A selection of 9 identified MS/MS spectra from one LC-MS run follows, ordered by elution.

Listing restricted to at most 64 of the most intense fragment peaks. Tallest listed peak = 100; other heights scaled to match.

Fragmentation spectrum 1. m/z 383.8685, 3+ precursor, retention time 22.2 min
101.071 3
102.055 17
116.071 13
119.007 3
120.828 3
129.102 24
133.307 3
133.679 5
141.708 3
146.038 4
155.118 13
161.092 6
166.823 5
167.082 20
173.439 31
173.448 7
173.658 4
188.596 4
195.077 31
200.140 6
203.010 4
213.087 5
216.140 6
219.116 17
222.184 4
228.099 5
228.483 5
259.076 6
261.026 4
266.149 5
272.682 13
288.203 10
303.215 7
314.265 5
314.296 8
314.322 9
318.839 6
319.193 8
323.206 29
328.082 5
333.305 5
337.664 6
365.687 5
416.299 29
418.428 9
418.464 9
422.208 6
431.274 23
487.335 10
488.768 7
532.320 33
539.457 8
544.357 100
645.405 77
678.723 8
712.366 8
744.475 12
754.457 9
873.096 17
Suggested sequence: EEM(+15.99)VTGAKRL - high
Chemical formula: C47H84N14O17S
Protein match: E3 ubiquitin-protein ligase synoviolin (SYVN1, Q86TM6)
Protein positions: 296-305
Neutral mass: 1148.584 Da
Matched peaks: y5 at 544.357; y6 at 645.405; y6^2 at 323.206; y3 at 416.299; a1 at 102.055; y5^2 at 272.682; y7 at 744.475; y2 at 288.203; y4 at 487.335; y3-17^2 at 200.140

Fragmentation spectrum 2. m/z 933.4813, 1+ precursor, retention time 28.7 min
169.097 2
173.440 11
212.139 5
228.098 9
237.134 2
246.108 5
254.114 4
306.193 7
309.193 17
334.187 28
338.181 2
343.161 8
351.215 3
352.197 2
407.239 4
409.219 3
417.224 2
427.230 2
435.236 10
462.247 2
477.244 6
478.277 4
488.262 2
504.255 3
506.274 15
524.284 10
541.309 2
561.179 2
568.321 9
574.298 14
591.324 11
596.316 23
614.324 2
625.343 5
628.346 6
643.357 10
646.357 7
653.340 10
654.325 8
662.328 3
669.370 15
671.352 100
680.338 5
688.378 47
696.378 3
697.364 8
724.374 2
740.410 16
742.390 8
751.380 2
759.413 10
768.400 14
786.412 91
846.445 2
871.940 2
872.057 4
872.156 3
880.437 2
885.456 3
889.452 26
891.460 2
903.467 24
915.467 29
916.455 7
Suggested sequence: SSAPPRTAF - high
Chemical formula: C41H64N12O13
Protein match: Erythroid differentiation-related factor 1 (EDRF1, Q3B7T1)
Protein positions: 56-64
Neutral mass: 932.474 Da
Matched peaks: y6-17 at 671.352; y6 at 688.378; precursor-18 at 915.467; b6 at 596.316; a7 at 669.370; y5-17 at 574.298; b8 at 768.400; y5 at 591.324; y7 at 759.413; a6 at 568.321; y7-17 at 742.390; b4 at 343.161; b7 at 697.364; precursor-17 at 916.455; y4-17 at 477.244; b3 at 246.108; b7-17 at 680.338; internal PPR at 351.215; internal AP at 169.097; y8 at 846.445

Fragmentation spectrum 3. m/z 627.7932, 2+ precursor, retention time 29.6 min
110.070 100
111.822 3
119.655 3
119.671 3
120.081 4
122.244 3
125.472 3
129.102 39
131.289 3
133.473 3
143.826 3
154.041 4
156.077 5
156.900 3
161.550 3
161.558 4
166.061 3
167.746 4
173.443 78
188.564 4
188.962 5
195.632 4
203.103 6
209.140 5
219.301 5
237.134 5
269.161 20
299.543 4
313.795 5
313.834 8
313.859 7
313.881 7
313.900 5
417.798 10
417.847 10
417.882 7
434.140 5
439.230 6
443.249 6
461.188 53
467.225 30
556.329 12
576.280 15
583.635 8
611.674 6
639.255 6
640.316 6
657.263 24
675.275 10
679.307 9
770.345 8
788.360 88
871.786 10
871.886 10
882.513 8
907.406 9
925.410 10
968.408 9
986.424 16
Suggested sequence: TEVHPDYGSHI - fairly high
Chemical formula: C55H79N15O19
Protein match: Catalase (CAT, P04040)
Protein positions: 483-493
Neutral mass: 1253.572 Da
Matched peaks: Imm-H at 110.070; y7 at 788.360; b4 at 467.225; internal PDYGSH at 657.263; y2 at 269.161; b9 at 986.424; y5 at 576.280; y8 at 925.410; y8-18 at 907.406; b9-18 at 968.408; b6 at 679.307; y7-18 at 770.345; a2 at 203.103; a4 at 439.230; internal VH-28 at 209.140; internal VH at 237.134

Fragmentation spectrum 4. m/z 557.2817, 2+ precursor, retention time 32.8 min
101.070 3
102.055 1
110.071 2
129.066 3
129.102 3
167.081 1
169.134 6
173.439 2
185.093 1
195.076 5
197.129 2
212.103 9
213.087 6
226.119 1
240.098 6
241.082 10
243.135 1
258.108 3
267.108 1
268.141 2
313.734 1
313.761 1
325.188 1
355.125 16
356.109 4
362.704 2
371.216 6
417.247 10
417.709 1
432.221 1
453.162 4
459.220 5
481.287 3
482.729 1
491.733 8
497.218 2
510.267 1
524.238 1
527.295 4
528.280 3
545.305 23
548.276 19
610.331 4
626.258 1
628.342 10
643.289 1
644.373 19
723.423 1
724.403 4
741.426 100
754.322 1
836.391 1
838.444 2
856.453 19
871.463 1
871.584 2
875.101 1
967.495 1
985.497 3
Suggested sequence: QEDPVQREI - high
Chemical formula: C46H76N14O18
Protein match: Protein BRICK1 (BRK1, Q8WUW1)
Protein positions: 4-12
Neutral mass: 1112.549 Da
Matched peaks: y6 at 741.426; y4 at 545.305; y5 at 644.373; y7 at 856.453; precursor-18^2 at 548.276; b3-18 at 355.125; y3 at 417.247; b2-17 at 241.082; b8^2 at 491.733; internal PV-28 at 169.134; internal DP at 213.087; b2-18 at 240.098; y6^2 at 371.216; y4-18 at 527.295; b3-17 at 356.109; b4-17 at 453.162; y6-17 at 724.403; internal PVQRE at 610.331; y4-17 at 528.280; y8 at 985.497; internal PVQR at 481.287; a1 at 101.070; b2 at 258.108; internal PV at 197.129; y7-18 at 838.444; y6-17^2 at 362.704; internal PVQ at 325.188; b7-17 at 836.391; b8-18^2 at 482.729; Imm-E at 102.055; y2-18 at 243.135; internal DP-28 at 185.093

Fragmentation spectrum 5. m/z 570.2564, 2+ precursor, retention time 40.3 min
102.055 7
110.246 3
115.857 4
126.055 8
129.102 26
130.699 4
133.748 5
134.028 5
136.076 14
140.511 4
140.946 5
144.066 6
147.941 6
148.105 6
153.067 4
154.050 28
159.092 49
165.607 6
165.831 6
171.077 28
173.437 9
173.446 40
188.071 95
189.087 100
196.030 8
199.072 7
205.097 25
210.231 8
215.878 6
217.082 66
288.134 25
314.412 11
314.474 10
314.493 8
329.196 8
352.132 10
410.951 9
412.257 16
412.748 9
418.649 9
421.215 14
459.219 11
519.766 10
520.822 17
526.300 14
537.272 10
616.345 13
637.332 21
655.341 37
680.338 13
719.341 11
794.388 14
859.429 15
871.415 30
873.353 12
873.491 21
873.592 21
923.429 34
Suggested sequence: SEENKSLM(+15.99)W - high
Chemical formula: C48H74N12O18S
Protein match: Oxysterol-binding protein-related protein 5 (OSBPL5, Q9H0X9)
Protein positions: 364-372
Neutral mass: 1138.498 Da
Matched peaks: a2 at 189.087; b2 at 217.082; Imm-W at 159.092; y7 at 923.429; b8-64 at 871.415; y1 at 205.097; y2-64 at 288.134; y7-64 at 859.429; y6 at 794.388; y5-64 at 616.345; y5 at 680.338; internal ENKS at 459.219; y2 at 352.132; Imm-E at 102.055; b2-18 at 199.072

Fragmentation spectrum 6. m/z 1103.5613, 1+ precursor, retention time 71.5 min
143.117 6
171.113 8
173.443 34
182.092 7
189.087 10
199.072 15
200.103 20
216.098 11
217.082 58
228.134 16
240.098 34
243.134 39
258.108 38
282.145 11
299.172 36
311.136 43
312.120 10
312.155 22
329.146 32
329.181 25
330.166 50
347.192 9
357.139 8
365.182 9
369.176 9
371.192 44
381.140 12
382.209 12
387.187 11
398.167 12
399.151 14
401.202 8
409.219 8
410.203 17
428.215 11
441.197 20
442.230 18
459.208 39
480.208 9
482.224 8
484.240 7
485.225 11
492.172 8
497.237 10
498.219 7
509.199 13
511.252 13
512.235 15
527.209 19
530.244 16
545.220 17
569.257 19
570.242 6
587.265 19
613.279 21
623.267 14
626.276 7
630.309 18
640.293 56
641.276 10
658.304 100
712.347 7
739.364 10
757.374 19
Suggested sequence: SEIEQAVQSL - high
Chemical formula: C46H78N12O19
Protein match: Actin-related protein 2/3 complex subunit 5-like protein (ARPC5L, Q9BPX5)
Protein positions: 91-100
Neutral mass: 1102.554 Da
Matched peaks: b6 at 658.304; b2 at 217.082; b6-18 at 640.293; b3 at 330.166; internal IEQ at 371.192; internal EQA-18 at 311.136; b4 at 459.208; internal QAV at 299.172; internal EQA at 329.146; y3-18 at 329.181; b7 at 757.374; b5 at 587.265; b5-18 at 569.257; a6 at 630.309; internal IEQA at 442.230; internal EQAV at 428.215; a2 at 189.087; b6-17 at 641.276; b7-18 at 739.364; y3 at 347.192; b5-17 at 570.242

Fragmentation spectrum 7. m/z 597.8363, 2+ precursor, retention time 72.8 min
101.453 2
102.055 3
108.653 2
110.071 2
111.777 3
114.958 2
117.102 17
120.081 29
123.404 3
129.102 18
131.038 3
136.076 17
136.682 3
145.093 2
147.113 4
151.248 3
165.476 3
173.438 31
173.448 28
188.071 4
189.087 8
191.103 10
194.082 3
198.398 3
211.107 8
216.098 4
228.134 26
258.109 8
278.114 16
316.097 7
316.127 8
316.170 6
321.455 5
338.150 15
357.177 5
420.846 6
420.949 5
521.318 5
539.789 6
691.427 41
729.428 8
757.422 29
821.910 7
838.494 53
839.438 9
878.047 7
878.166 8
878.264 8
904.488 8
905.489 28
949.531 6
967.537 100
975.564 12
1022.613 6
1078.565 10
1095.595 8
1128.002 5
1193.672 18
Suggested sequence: VQEFGLARFK - high
Chemical formula: C56H87N15O14
Protein match: PRELI domain-containing protein 1, mitochondrial (PRELID1, Q9Y255)
Protein positions: 143-152
Neutral mass: 1193.658 Da
Matched peaks: y8 at 967.537; y7 at 838.494; y6 at 691.427; Imm-F at 120.081; b2 at 228.134; y1-18 at 129.102; y9-17 at 1078.565; y9 at 1095.595; b2-17 at 211.107; internal QE at 258.109; y8-18 at 949.531; y9-17^2 at 539.789; y4 at 521.318; b3 at 357.177; y1 at 147.113; Imm-E at 102.055

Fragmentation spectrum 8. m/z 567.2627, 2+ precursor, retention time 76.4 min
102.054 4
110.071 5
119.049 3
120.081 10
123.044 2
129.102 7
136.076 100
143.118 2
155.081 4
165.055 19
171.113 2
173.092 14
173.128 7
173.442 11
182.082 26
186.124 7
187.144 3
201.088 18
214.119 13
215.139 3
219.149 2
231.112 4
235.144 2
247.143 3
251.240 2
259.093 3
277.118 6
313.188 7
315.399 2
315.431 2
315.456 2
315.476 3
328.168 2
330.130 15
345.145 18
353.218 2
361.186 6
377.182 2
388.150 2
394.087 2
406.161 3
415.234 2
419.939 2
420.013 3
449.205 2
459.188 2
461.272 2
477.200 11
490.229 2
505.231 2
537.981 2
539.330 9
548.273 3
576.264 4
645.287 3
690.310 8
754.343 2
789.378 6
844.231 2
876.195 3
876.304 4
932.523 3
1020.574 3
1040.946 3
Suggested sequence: AEEFVNVYY - high
Chemical formula: C54H72N10O17
Protein match: NTF2-related export protein 1 (NXT1, Q9UKK6)
Protein positions: 17-25
Neutral mass: 1132.511 Da
Matched peaks: Imm-Y at 136.076; y1 at 182.082; y2 at 345.145; b2 at 201.088; b3 at 330.130; a2 at 173.092; internal VN at 214.119; b4 at 477.200; Imm-F at 120.081; b6 at 690.310; internal VNV at 313.188; internal VN-28 at 186.124; internal EF at 277.118; internal FVN at 361.186; b7 at 789.378; b5 at 576.264; Imm-E at 102.054; internal EE at 259.093; a5 at 548.273; internal FV at 247.143; internal EEF at 406.161; internal NVY at 377.182; internal EEF-18 at 388.150; internal EFVN at 490.229; a4 at 449.205; b4-18 at 459.188; internal EEFV at 505.231; internal FV-28 at 219.149

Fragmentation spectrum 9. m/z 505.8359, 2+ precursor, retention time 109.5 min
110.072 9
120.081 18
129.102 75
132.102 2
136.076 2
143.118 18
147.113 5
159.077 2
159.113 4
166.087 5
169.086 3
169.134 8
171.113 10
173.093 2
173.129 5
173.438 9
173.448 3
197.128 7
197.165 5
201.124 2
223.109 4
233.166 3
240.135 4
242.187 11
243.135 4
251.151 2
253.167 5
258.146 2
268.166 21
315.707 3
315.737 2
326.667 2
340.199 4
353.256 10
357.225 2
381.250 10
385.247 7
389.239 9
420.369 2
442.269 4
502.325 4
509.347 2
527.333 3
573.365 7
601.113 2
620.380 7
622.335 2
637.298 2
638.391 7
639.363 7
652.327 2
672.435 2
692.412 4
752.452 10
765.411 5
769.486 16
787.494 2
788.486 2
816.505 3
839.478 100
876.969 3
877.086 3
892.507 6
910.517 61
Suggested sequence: KIPVAIKEL - fairly high
Chemical formula: C48H87N11O12
Protein match: Epidermal growth factor receptor (EGFR, P00533)
Protein positions: 739-747
Neutral mass: 1009.657 Da
Matched peaks: y7 at 769.486; b2 at 242.187; y7-17 at 752.452; y3 at 389.239; y5 at 573.365; y7^2 at 385.247; y4 at 502.325; y2-18 at 243.135; y1 at 132.102; y6 at 672.435; b5 at 509.347
Probable second peptide in the scan: VASIRLFGF, charge 2, m/z 505.30; its peaks: y1 at 166.087; b2 at 171.113; y2 at 223.109; b3 at 258.146; b5 at 527.333; y5 at 639.363; y7 at 839.478; y8 at 910.517

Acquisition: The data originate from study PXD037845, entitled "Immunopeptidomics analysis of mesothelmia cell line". Taxon: Homo sapiens. No enzymatic digestion preceded the measurement of these peptides. The instrument in this experiment was Orbitrap Fusion.